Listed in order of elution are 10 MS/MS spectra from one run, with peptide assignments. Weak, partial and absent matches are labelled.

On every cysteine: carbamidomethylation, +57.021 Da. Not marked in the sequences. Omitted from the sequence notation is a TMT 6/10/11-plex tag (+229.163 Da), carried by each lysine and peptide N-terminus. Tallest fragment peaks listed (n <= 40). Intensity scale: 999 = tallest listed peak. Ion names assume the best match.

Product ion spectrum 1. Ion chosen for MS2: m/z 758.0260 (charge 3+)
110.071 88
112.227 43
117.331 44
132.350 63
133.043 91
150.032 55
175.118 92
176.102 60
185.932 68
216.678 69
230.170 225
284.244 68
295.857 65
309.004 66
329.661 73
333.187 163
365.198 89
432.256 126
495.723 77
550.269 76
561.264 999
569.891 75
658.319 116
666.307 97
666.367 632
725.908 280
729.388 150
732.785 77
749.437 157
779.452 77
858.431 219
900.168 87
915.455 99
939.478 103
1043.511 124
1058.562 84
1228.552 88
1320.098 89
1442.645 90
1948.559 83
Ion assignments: -
Proposed sequence: no peptide assigned
Measured neutral mass: 2271.056 Da
Several fragments fit a peptide of similar m/z: GCNPVTGQCECLPHVTGR (3+, m/z 757.69): 175.12 (y1), 333.19 (y3), 432.26 (y4), 561.26 (b3), 658.32 (b4), 666.37 (y6), 779.45 (y7), 858.43 (b6), 915.46 (b7), 939.48 (y8), 1043.51 (b8), 1228.55 (y10)

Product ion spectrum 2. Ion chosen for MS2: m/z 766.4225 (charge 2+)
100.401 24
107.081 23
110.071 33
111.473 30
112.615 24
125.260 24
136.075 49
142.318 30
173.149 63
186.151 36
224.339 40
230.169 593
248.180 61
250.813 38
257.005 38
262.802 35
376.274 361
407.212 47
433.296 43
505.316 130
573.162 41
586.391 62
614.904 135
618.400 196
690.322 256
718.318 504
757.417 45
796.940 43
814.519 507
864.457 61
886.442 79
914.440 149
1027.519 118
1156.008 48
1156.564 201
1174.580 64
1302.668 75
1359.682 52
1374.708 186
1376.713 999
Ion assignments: 376.27 (y1 +K), 505.32 (y2 +E), 618.40 (y3 +L), 914.44 (b5), 1027.52 (b6 +L), 1156.56 (b7 +E), 886.44 (a5), 757.42 (parent-18^2), 230.17 (tag ion)
Proposed sequence: M(+15.99)FM(+15.99)SRLEK (70%)
Measured neutral mass: 1530.830 Da

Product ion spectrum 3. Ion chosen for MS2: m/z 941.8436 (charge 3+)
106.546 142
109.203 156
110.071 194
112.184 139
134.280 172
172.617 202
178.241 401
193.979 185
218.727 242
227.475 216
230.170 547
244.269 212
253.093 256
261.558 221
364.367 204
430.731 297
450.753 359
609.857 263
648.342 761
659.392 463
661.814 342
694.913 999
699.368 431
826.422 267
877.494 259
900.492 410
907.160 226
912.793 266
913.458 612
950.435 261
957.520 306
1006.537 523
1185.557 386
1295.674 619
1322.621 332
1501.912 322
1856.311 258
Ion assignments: 699.37 (y3 +YCK), 1185.56 (y7), 1322.62 (y8 +H), 661.81 (y8^2), 609.86 (b7^2), 659.39 (b8^2 +V), 694.91 (b9^2 +A), 877.49 (b12^2 +IHD), 1006.54 (b14^2 +EE), 110.07 (imm(H)), 230.17 (tag ion)
Proposed sequence: KNLDSTTVAIHDEEIYCK (90%)
Precursor mass error: -0.1 ppm
Share of listed intensity explained: 38%
Measured neutral mass: 2822.509 Da

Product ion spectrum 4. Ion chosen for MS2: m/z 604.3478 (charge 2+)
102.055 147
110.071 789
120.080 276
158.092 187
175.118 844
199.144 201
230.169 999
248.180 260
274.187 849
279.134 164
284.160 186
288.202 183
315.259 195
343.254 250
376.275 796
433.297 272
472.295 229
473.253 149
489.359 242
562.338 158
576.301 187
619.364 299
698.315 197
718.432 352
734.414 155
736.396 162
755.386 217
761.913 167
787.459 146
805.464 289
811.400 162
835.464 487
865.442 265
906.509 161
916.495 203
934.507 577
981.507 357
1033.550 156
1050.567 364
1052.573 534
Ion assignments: 175.12 (y1 +R), 274.19 (y2 +V), 736.40 (y6), 865.44 (y7 +E), 343.25 (b1 +L), 472.30 (b2 +E), 619.36 (b3 +F), 718.43 (b4 +V), 805.46 (b5 +S), 934.51 (b6 +E), 158.09 (y1-17), 787.46 (b5-18), 916.50 (b6-18), 315.26 (a1), 906.51 (a6), 102.06 (imm(E)), 120.08 (imm(F)), 230.17 (tag ion)
Proposed sequence: LEFVSEVR (99%)
Precursor mass error: -0.1 ppm
Share of listed intensity explained: 50%
Measured neutral mass: 1206.681 Da

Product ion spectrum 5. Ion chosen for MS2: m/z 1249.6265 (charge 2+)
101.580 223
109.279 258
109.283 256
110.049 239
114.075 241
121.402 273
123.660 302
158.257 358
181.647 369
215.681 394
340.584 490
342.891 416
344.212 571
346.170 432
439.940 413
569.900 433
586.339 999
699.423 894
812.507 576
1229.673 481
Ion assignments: 344.21 (b1 +N), 586.34 (b3 +IE), 699.42 (b4 +L), 812.51 (b5 +I)
Proposed sequence: NIELICQENEGENNPVLQR (90%)
Precursor mass error: -2.0 ppm
Share of listed intensity explained: 35%
Measured neutral mass: 2497.238 Da

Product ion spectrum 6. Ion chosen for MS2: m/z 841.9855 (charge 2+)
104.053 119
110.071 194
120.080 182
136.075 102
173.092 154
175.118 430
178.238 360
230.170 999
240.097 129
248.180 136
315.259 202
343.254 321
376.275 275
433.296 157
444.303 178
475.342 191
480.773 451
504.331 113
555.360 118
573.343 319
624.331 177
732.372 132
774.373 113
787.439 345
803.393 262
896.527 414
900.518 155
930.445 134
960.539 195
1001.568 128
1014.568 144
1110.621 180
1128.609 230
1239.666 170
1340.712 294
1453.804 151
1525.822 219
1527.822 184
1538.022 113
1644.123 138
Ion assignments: 175.12 (y1 +R), 555.36 (y5), 896.53 (y8 +LNN), 1110.62 (y10 +VD), 1239.67 (y11 +E), 1340.71 (y12 +T), 343.25 (b1 +L), 444.30 (b2 +T), 573.34 (b3 +E), 787.44 (b5 +VD), 900.52 (b6 +L), 1014.57 (b7 +N), 1128.61 (b8 +N), 315.26 (a1), 230.17 (tag ion)
Proposed sequence: LTEVDLNNPIAVR (99%)
Precursor mass error: -0.1 ppm
Share of listed intensity explained: 50%
Measured neutral mass: 1681.956 Da

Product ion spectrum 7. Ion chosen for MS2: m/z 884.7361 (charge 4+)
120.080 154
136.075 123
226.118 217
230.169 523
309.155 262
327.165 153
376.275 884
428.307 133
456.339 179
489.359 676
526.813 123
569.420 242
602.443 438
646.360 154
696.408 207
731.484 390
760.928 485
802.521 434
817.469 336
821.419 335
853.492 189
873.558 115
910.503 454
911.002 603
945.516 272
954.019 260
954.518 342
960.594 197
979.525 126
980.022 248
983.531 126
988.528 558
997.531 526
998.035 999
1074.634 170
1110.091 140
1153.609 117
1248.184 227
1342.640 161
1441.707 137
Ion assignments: 376.28 (y1 +K), 489.36 (y2 +L), 602.44 (y3 +L), 731.48 (y4 +E), 802.52 (y5 +A), 873.56 (y6 +A), 960.59 (y7 +S), 1074.63 (y8 +N), 456.34 (b2 +LL), 569.42 (b3 +I), 526.81 (b7^2), 696.41 (b10^2 +PLE), 760.93 (b11^2 +E), 817.47 (b12^2 +I), 910.50 (b14^2 +AD), 954.02 (b15^2 +S), 997.53 (b16^2 +S), 1110.09 (b18^2 +PQ), 988.53 (b16-18^2), 226.12 (int PQ), 309.16 (int PQT-18), 327.17 (int PQT), 230.17 (tag ion), 911.00 (b14^2 M+1), 954.52 (b15^2 M+1), 998.04 (b16^2 M+1)
Proposed sequence: LLIPDRDPLEEIADSSPQTAANSAAELLK (99%)
Precursor mass error: -1.0 ppm
Share of listed intensity explained: 80%
Measured neutral mass: 3534.915 Da

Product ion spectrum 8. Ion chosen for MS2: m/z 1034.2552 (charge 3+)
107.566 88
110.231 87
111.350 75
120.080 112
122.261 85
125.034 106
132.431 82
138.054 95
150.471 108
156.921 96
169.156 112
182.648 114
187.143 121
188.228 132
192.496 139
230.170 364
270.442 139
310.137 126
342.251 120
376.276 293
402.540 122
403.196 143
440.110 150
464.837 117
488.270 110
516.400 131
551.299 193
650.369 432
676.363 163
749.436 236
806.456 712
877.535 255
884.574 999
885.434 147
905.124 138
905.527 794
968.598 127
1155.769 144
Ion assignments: 376.28 (y1 +K), 884.57 (y6), 551.30 (b3 +SYA), 650.37 (b4 +V), 749.44 (b5 +V), 806.46 (b6 +G), 905.53 (b7 +V), 877.54 (a7), 310.14 (int PPD), 403.20 (int PAYA), 230.17 (tag ion)
Proposed sequence: SYAVVGVPPDIM(+15.99)GIGPAYAIPVALQK (90%)
Precursor mass error: -0.3 ppm
Share of listed intensity explained: 59%
Measured neutral mass: 3099.744 Da

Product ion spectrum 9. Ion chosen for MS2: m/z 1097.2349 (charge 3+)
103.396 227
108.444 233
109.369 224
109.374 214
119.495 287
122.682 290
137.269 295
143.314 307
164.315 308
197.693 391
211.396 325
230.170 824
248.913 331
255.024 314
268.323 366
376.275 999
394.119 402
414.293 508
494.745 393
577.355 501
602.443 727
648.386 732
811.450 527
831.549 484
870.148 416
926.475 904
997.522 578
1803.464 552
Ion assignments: 376.28 (y1 +K), 602.44 (y3 +II), 414.29 (b2 +AL), 577.36 (b3 +Y), 648.39 (b4 +A), 811.45 (b5 +Y), 926.48 (b6 +D), 997.52 (b7 +A), 230.17 (tag ion)
Proposed sequence: ALYAYDAQDTDELSFNANDIIDIIK (90%)
Precursor mass error: +0.6 ppm
Share of listed intensity explained: 50%
Measured neutral mass: 3288.683 Da

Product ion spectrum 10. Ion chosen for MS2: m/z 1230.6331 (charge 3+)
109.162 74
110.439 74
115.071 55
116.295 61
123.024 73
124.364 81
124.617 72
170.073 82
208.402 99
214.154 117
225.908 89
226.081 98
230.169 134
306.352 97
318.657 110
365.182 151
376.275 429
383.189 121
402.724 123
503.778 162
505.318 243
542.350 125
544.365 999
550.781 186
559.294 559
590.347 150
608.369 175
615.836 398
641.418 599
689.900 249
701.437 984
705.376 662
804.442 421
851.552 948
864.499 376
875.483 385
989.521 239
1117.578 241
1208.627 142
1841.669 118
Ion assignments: -
Proposed sequence: not identified
Measured neutral mass: 3688.877 Da
Several fragments fit a peptide of similar m/z: AFAADVANQLATDAVQIFGGSGFNTEYPVEK (3+, m/z 1230.30): 376.28 (y1), 505.32 (y2), 590.35 (b4), 701.44 (y4), 705.38 (b5), 804.44 (b6), 864.50 (y5), 875.48 (b7), 989.52 (b8), 1117.58 (b9), 1208.63 (y8)

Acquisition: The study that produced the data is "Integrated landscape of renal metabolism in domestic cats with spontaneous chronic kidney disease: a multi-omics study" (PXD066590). The sample was obtained from Felis catus. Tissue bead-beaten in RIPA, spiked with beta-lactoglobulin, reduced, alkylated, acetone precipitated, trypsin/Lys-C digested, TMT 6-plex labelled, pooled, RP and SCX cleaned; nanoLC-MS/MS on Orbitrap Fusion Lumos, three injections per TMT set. The sample: material: kidney cortex. Protease used: trypsin. The mass spectrometer used for acquisition was Orbitrap Fusion Lumos.